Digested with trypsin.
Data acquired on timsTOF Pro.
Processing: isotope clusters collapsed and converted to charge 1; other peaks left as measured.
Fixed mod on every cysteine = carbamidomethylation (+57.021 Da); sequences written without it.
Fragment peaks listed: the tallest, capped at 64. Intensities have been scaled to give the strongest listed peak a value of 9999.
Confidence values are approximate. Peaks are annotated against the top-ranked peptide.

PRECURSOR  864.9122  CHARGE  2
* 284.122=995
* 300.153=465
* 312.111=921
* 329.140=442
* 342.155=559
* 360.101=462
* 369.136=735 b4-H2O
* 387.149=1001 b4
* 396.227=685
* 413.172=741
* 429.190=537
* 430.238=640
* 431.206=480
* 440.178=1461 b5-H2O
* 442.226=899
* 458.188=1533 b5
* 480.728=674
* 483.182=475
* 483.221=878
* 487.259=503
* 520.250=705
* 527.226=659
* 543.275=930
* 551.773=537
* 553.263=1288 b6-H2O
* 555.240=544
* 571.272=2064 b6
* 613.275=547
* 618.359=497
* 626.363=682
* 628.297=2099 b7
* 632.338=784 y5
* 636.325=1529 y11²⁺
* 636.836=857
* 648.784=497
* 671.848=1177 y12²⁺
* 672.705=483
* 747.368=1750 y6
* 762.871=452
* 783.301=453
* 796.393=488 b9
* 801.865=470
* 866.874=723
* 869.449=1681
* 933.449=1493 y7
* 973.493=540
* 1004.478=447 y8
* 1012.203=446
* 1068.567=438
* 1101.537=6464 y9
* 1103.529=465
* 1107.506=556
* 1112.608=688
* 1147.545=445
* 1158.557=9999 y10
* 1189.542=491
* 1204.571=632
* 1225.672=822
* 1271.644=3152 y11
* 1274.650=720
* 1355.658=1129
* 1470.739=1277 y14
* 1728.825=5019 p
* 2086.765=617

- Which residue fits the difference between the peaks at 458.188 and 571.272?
  Observed 113.084, residue mass 113.084, matched to leucine or isoleucine (L/I).

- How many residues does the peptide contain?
  The peptide has 16 residues.

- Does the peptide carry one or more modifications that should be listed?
  None to report.

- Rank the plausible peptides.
  EEAGALGPAWDESQLR (99%)

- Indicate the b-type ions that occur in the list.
  b4, b5, b6, b7 and b9.

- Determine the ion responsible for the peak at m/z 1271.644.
  The peak at m/z 1271.644 belongs to y11, i.e. the last 11 residues (LGPAWDESQLR), charge 1+.

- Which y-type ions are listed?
  y5, y6, y7, y8, y9, y10, y11, y12 and y14.